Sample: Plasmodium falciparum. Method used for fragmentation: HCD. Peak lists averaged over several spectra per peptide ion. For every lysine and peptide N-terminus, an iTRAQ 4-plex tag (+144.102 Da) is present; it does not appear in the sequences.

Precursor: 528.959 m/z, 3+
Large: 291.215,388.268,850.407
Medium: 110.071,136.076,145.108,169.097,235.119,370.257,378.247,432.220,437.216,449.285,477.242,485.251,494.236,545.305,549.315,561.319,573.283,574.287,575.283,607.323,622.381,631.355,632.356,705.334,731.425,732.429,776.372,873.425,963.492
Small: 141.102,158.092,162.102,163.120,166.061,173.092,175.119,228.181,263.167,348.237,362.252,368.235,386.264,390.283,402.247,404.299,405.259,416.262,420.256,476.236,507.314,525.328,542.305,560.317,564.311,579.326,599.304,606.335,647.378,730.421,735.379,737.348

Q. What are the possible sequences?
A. IYQGEDLPHPK (confidence 99%)

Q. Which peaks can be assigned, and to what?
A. 388.268 -> y2 | 291.215 -> y1 | 850.407 -> b6 | 136.076 -> imm(Y) | 235.119 -> int PH | 622.381 -> y4 | 145.108 -> tag ion | 549.315 -> b3 | 370.257 -> y2-H2O | 963.492 -> b7 | 110.071 -> imm(H) | 735.379 -> b5 | 525.328 -> y3 | 606.335 -> b4 | 599.304 -> b9++ | 507.314 -> y3-H2O | 368.235 -> y5++ | 263.167 -> y3++